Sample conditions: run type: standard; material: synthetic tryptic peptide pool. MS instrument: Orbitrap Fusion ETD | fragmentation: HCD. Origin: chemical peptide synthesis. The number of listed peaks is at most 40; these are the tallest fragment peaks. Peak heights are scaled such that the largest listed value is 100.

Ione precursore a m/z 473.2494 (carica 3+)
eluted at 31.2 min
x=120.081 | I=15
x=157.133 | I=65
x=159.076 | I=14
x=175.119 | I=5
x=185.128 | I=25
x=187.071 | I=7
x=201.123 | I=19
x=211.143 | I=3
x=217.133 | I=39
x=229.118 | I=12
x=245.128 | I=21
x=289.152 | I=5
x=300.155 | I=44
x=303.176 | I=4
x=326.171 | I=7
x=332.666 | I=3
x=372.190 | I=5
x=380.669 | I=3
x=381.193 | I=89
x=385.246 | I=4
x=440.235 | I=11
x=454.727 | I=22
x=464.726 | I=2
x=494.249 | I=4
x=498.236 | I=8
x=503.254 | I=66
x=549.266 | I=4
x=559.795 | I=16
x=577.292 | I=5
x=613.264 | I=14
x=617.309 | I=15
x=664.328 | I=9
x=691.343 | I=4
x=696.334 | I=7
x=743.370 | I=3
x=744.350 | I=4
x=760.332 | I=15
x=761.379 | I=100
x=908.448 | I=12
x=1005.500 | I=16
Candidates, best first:
#1 ALDLPFPSHHQR (0.99)
Mods: none | Matched intensity: 89% | Backbone bonds with an ion: 10 of 11 | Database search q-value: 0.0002
Interpreted peaks: {"y(6)": 761.379, "y(6)²⁺": 381.193, "y(8)²⁺": 503.254, "a(2)": 157.133, "b(3)": 300.155, "internal PF-CO": 217.133, "b(2)": 185.128, "y(7)²⁺": 454.727, "internal PF": 245.128, "internal LD-CO": 201.123, "y(8)": 1005.500, "y(9)²⁺": 559.795, "y(10)²⁺": 617.309, "imm F": 120.081, "internal LD": 229.118, "y(7)": 908.448, "y(3)": 440.235, "y(5)": 664.328, "internal DLP": 326.171, "y(4)": 577.292, "y(4)²⁺": 289.152, "y(1)": 175.119, "y(6)-H2O²⁺": 372.190, "y(6)-NH3": 744.350, "y(8)-H2O²⁺": 494.249, "y(2)": 303.176, "y(5)²⁺": 332.666, "internal LP": 211.143, "y(6)-H2O": 743.370}